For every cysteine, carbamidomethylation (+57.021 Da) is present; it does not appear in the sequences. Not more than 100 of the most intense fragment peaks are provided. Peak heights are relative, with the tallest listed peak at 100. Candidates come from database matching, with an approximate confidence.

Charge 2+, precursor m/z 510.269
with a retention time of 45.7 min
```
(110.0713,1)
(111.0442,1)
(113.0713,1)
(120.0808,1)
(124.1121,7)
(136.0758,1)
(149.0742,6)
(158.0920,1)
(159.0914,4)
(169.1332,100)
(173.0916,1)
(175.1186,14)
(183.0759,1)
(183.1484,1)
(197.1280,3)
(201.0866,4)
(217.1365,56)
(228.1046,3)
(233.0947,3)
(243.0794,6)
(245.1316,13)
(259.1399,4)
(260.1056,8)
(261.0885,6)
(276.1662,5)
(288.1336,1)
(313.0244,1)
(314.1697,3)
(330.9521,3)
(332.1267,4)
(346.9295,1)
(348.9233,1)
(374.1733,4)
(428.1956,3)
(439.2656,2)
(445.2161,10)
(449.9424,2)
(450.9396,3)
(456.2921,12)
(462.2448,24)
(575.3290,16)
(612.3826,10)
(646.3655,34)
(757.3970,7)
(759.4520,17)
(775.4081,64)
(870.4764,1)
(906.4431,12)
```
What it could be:
1. LMEAIWTR (confident)
Chemical formula: C46H74N12O12S; Theoretical neutral mass: 1018.5270 Da; Matched intensity: 59%; Cleavages seen: 7 of 7; Observed mass: 1018.523 Da; Order taken from the database: none
Peak assignments:
- 775.4081: y6
- 217.1365: a2
- 646.3655: y5
- 462.2448: y3
- 575.3290: y4
- 175.1186: y1
- 245.1316: b2
- 906.4431: y7
- 757.3970: y6-18
- 261.0885: int. ME
- 243.0794: int. ME-18
- 276.1662: y2
- 332.1267: int. MEA
- 259.1399: y2-17
- 159.0914: imm(W)
- 374.1733: b3
- 201.0866: int. EA
- 314.1697: int. EAI
- 233.0947: int. ME-28
- 173.0916: int. EA-28
- 288.1336: int. WT
- 183.0759: int. EA-18
- 158.0920: y1-17

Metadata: The sample analysed here came from Homo sapiens. Precursor fragmentation: HCD.